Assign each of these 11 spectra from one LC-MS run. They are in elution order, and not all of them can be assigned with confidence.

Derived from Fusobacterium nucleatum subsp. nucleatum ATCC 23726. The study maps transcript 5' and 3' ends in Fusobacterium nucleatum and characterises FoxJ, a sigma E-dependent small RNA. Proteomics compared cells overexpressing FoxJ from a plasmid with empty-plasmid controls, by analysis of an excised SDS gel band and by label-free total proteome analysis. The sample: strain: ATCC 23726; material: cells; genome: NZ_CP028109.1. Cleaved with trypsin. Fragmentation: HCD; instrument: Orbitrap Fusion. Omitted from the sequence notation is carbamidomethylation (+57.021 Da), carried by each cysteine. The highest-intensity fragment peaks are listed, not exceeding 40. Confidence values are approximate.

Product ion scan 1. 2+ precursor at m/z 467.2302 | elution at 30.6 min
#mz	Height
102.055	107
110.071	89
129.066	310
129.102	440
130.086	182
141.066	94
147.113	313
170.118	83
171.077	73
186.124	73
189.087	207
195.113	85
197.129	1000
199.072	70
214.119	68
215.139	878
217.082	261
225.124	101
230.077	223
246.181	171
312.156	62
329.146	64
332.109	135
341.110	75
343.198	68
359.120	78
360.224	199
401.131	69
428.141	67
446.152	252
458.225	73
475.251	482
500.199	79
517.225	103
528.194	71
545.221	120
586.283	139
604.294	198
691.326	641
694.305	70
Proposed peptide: EISEDNVK
Certainty: 0.99
Alternatives: -
Theoretical neutral mass: 932.4451 Da
Precursor mass error: +0.8 ppm
Bond coverage: 6 of 7
Neutral mass: 932.446 Da
Interpreted peaks: 102.055 -> a_1 | 129.102 -> y_1-H2O | 130.086 -> y_1-NH3 | 147.113 -> y_1 | 186.124 -> internal NV-CO | 189.087 -> internal SE-CO | 199.072 -> internal SE-H2O | 214.119 -> internal NV | 215.139 -> a_2 | 217.082 -> internal SE | 225.124 -> b_2-H2O | 230.077 -> internal DN | 246.181 -> y_2 | 312.156 -> b_3-H2O | 329.146 -> internal DNV | 332.109 -> internal SED | 341.110 -> internal EDN-H2O | 343.198 -> y_3-NH3 | 359.120 -> internal EDN | 360.224 -> y_3 | 446.152 -> internal SEDN | 458.225 -> precursor-H2O++ | 475.251 -> y_4 | 586.283 -> y_5-H2O | 604.294 -> y_5 | 691.326 -> y_6

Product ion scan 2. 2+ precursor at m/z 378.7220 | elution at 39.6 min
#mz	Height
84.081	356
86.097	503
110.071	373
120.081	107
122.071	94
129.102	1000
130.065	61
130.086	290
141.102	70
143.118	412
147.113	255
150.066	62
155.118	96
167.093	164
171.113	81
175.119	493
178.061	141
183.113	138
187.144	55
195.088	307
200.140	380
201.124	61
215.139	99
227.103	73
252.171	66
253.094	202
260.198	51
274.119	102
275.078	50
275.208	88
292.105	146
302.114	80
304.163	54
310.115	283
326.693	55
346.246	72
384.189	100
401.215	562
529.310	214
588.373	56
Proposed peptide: GIGKPER
Certainty: 0.80
Alternatives: something unlisted (prob. 0.20)
Neutral mass: 755.429 Da
Interpreted peaks: 84.081 -> imm(K-NH3) | 86.097 -> imm(L/I) | 143.118 -> a_2 | 171.113 -> b_2 | 175.119 -> y_1 | 200.140 -> a_3 | 304.163 -> y_2 | 384.189 -> y_3-NH3 | 401.215 -> y_3 | 529.310 -> y_4

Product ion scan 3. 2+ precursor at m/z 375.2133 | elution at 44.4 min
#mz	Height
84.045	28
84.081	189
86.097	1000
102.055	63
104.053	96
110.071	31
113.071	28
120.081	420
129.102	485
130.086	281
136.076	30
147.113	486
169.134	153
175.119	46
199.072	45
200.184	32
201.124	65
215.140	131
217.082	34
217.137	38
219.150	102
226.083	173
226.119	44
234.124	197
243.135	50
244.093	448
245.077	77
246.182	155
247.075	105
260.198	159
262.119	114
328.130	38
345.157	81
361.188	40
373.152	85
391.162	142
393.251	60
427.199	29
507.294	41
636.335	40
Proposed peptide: none found
Neutral mass: 748.412 Da

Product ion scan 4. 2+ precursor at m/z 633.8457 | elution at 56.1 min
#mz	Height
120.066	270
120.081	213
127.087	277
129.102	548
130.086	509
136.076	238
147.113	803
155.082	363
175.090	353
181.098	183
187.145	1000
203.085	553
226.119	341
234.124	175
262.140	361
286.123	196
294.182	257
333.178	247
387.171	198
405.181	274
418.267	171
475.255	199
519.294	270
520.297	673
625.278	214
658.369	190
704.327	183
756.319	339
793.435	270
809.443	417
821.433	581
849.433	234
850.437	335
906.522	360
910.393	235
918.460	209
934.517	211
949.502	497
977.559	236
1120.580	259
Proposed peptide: GALRPYYIADK
Certainty: 0.95
Alternatives: -
Theoretical neutral mass: 1265.6768 Da
Precursor mass error: +0.0 ppm
Bond coverage: 5 of 10
Neutral mass: 1265.677 Da
Interpreted peaks: 129.102 -> y_1-H2O | 130.086 -> y_1-NH3 | 136.076 -> imm(Y) | 147.113 -> y_1 | 262.140 -> y_2 | 333.178 -> y_3 | 658.369 -> b_6 | 793.435 -> a_7 | 821.433 -> b_7 | 906.522 -> a_8 | 934.517 -> b_8 | 1120.580 -> b_10

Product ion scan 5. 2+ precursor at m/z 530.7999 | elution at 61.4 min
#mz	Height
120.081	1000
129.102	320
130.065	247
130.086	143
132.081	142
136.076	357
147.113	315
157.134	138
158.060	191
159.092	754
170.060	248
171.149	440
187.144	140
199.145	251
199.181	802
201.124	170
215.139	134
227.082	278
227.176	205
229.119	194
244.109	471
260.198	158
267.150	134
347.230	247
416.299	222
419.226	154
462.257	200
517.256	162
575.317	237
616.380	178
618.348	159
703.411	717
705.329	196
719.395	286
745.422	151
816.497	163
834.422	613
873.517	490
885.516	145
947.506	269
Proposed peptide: ILDTGVDSLK
Certainty: 0.99
Alternatives: -
Theoretical neutral mass: 1059.5812 Da
Precursor mass error: +3.8 ppm
Bond coverage: 8 of 9
Neutral mass: 1059.585 Da
Interpreted peaks: 129.102 -> y_1-H2O | 130.086 -> y_1-NH3 | 147.113 -> y_1 | 199.181 -> a_2 | 227.176 -> b_2 | 260.198 -> y_2 | 347.230 -> y_3 | 462.257 -> y_4 | 618.348 -> y_6 | 719.395 -> y_7 | 834.422 -> y_8 | 947.506 -> y_9
Probable second peptide in the scan: WGISAEIRK, charge 2, m/z 530.30; its peaks: 244.109 -> b_2 | 416.299 -> y_3 | 616.380 -> y_5 | 703.411 -> y_6 | 816.497 -> y_7 | 873.517 -> y_8

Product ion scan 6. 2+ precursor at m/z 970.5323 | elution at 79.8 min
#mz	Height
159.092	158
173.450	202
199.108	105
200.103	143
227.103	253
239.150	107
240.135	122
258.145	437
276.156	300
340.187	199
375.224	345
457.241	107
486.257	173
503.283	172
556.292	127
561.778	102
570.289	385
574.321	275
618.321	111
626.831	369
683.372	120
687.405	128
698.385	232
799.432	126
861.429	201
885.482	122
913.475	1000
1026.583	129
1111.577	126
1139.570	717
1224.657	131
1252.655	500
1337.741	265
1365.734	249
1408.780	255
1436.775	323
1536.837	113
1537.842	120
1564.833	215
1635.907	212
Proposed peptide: unknown
Neutral mass: 1939.050 Da
Seems to contain ions of: VRAELETNPELLAQVEK, charge 2, m/z 970.03; its peaks: 276.156 -> y_2 | 375.224 -> y_3 | 503.283 -> y_4 | 574.321 -> y_5 | 687.405 -> y_6 | 698.385 -> b_6 | 799.432 -> b_7 | 913.475 -> b_8 | 1026.583 -> y_9 | 1139.570 -> b_10 | 1252.655 -> b_11 | 1365.734 -> b_12 | 1436.775 -> b_13 | 1564.833 -> b_14

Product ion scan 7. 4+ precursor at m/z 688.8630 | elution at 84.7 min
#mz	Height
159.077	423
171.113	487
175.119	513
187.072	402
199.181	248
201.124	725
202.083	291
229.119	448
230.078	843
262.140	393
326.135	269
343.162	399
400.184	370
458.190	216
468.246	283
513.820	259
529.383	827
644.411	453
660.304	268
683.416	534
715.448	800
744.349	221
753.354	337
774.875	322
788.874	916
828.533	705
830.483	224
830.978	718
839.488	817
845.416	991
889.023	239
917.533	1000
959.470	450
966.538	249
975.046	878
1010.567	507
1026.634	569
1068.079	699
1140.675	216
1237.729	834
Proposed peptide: no reliable match
Neutral mass: 2751.423 Da

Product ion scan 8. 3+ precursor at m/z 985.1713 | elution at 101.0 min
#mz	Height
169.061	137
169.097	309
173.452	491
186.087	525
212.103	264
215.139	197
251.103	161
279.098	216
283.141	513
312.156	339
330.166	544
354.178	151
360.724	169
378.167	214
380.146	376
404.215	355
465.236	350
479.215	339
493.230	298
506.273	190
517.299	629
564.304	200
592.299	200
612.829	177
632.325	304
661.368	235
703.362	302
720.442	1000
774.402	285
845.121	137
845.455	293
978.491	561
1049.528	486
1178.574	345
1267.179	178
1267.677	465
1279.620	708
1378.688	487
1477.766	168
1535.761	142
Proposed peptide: no confident match
Neutral mass: 2952.492 Da

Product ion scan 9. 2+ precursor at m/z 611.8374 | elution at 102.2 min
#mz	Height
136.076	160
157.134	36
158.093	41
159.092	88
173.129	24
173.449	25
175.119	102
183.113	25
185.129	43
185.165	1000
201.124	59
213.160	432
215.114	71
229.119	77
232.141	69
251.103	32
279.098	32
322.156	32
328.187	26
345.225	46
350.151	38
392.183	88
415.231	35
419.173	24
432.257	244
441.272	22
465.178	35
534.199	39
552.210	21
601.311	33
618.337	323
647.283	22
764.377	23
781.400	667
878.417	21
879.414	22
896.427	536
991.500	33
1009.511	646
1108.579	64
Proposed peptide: unidentified
Neutral mass: 1221.660 Da
Seems to contain ions of: LVIDYWSLGR, charge 2, m/z 611.34; its peaks: 175.119 -> y_1 | 213.160 -> b_2 | 232.141 -> y_2 | 345.225 -> y_3 | 432.257 -> y_4 | 441.272 -> b_4 | 618.337 -> y_5 | 781.400 -> y_6 | 896.427 -> y_7 | 1009.511 -> y_8 | 1108.579 -> y_9

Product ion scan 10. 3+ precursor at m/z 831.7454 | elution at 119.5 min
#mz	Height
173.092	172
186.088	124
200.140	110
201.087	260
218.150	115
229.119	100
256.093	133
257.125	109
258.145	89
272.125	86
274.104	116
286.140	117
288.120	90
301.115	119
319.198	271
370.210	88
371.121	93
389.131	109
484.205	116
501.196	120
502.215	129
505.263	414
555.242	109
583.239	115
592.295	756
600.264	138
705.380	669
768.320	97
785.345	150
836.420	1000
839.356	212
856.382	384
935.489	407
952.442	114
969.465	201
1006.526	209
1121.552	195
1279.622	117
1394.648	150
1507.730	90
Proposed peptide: unidentified
Neutral mass: 2492.214 Da

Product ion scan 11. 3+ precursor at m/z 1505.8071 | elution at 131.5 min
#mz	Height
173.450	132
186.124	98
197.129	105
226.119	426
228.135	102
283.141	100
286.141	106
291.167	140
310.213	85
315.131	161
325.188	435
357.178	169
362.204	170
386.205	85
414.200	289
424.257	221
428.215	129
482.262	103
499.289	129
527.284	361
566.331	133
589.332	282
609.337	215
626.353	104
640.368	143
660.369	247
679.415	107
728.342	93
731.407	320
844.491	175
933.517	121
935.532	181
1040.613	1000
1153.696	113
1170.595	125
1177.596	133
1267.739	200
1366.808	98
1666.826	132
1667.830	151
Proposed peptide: no peptide assigned
Neutral mass: 4514.399 Da